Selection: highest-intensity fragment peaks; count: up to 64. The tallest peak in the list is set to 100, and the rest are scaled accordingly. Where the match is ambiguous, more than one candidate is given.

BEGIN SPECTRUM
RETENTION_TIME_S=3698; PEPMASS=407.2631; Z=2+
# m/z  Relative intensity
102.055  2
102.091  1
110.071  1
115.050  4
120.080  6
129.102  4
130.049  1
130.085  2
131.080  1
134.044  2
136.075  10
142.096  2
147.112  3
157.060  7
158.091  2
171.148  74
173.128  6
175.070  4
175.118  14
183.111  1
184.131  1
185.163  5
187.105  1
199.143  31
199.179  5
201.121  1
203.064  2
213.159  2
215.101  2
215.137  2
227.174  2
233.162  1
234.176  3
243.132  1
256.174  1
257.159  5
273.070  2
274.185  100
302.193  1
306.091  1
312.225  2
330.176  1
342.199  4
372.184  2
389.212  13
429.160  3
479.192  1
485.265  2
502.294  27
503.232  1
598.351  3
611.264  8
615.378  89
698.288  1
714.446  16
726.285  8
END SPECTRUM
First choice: VVILDVR 99%
Mods: none | Molecular formula: C37H68N10O10 | Calculated mass: 812.5120 Da | Error: -0.4 ppm | Backbone bonds with an ion: 6 of 6 | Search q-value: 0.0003 | From protein: Rhodanese-like domain-containing protein (GXM18_09720, A0ABX6JAD7) | Species: Blautia producta
Peak assignments:
158.09: y1-NH3
171.15: a2
175.12: y1
185.16: int VI-CO
187.11: int DV-CO
199.14: b2
199.18: int IL-CO
213.16: int VI
215.10: int DV
227.17: int IL
256.17: y2-H2O
257.16: y2-NH3
274.19: y2
312.23: b3
342.20: int ILD
372.18: y3-NH3
389.21: y3
485.27: y4-NH3
502.29: y4
598.35: y5-NH3
615.38: y5
714.45: y6

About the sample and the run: The sample was obtained from Blautia producta ATCC 27340 = DSM 2950. Sample conditions: strain: DSM 2950; genome: CP039126; material: cells; time: exponential phase; medium: YCFA; extract: low-molecular-weight fraction, basic depletion (ACN/TEAB). Enzyme used for proteolysis: trypsin. Spectra were acquired by HCD fragmentation.